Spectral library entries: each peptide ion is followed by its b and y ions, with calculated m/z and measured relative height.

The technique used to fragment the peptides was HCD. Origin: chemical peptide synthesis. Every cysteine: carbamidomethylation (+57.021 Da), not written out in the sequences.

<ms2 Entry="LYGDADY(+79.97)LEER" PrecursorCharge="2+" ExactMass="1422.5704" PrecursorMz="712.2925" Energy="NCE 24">
<mz>175.119 277.155 304.162 334.176 433.204 449.203 488.195 520.240 545.708 546.288 574.219 635.267 655.750 789.318 878.297 904.345 975.382 991.381 1090.409 1120.423 1147.430 1310.494</mz>
<ab>40 290 70 70 60 90 40 30 10 60 130 30 519 100 30 200 240 10 120 20 999 50</ab>
<ion>"y1" "b2" "y2" "b3" "y3" "b4" "y7++" "b5" "y8++" "y4" "y9++" "b6" "y10++" "y5" "b7" "y6" "y7" "b8" "y8" "b9" "y9" "y10"</ion>
</ms2>

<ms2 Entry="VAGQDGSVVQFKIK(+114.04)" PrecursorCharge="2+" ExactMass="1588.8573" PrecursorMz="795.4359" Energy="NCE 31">
<mz>171.113 228.134 261.156 356.193 374.240 471.220 502.335 615.273 649.403 681.872 710.383 714.342 745.902 777.462 813.410 876.530 941.469 975.599 1062.631 1088.537 1119.652 1216.632 1234.679 1329.716 1419.759</mz>
<ab>380 150 659 160 569 190 619 80 769 50 170 140 140 579 80 999 80 370 240 60 509 90 559 100 150</ab>
<ion>"b2" "b3" "y1" "b4" "y2" "b5" "y3" "b7" "y4" "y11++" "y12++" "b8" "y13++" "y5" "b9" "y6" "b10" "y7" "y8" "b11" "y9" "b12" "y10" "b13" "y12"</ion>
</ms2>

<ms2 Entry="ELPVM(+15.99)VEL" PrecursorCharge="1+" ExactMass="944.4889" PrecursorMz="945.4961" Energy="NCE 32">
<mz>243.134 261.145 340.187 360.213 439.255 507.248 586.291 606.317 685.359 703.370 814.401 816.454</mz>
<ab>330 70 150 40 130 380 230 30 260 999 60 20</ab>
<ion>"b2" "y2" "b3" "y3" "b4" "y4" "b5" "y5" "b6" "y6" "b7" "y7"</ion>
</ms2>

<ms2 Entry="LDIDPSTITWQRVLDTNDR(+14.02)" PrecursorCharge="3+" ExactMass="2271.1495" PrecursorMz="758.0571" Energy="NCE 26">
<mz>189.135 229.118 342.202 457.229 519.252 565.799 634.279 658.839 709.363 765.905 816.429 859.945 908.471 965.984 1022.527 1080.040</mz>
<ab>20 150 30 140 40 10 10 20 60 50 40 70 999 390 190 100</ab>
<ion>"y1" "b2" "b3" "b4" "y4" "y9++" "y5" "y10++" "y11++" "y12++" "y13++" "y14++" "y15++" "y16++" "y17++" "y18++"</ion>
</ms2>

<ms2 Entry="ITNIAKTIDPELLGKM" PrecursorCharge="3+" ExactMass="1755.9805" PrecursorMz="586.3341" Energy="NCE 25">
<mz>150.058 215.139 278.153 329.182 335.175 394.223 442.266 448.259 451.736 485.782 598.830 622.850 655.372 658.368 690.385 714.910 742.446 771.932 787.438 822.455 902.465 970.557 1116.597 1196.652</mz>
<ab>100 340 20 150 100 460 70 160 80 60 60 80 30 350 40 200 60 999 350 619 110 190 40 40</ab>
<ion>"y1" "b2" "y2" "b3" "y3" "y7++" "b4" "y4" "y8++" "b9++" "b11++" "y11++" "b12++" "y12++" "y6" "y13++" "b7" "y14++" "y7" "y15++" "y8" "b9" "y10" "b11"</ion>
</ms2>

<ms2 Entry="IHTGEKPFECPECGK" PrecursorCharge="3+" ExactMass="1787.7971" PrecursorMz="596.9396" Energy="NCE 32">
<mz>147.113 204.134 251.150 295.634 352.198 364.165 375.649 493.208 520.264 538.262 562.231 590.260 600.279 626.278 666.357 690.800 713.327 719.310 750.291 769.834 838.364 879.333 1026.402 1123.455 1251.550</mz>
<ab>130 130 999 30 100 240 30 30 30 50 210 519 30 190 30 20 20 220 220 869 100 180 140 599 30</ab>
<ion>"y1" "y2" "b2" "y5++" "b3" "y3" "y6++" "y4" "b9++" "b5" "y9++" "y5" "b10++" "y10++" "b6" "y11++" "b12++" "y12++" "y6" "y13++" "y14++" "y7" "y8" "y9" "y10"</ion>
</ms2>

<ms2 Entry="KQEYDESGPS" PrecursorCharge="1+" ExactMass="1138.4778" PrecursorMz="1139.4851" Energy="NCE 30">
<mz>203.103 257.161 260.124 347.156 386.203 549.267 664.294 754.289 793.336 880.368 937.390 1011.390</mz>
<ab>300 200 160 130 310 410 999 120 589 619 719 120</ab>
<ion>"y2" "b2" "y3" "y4" "b3" "b4" "b5" "y7" "b6" "b7" "b8" "y9"</ion>
</ms2>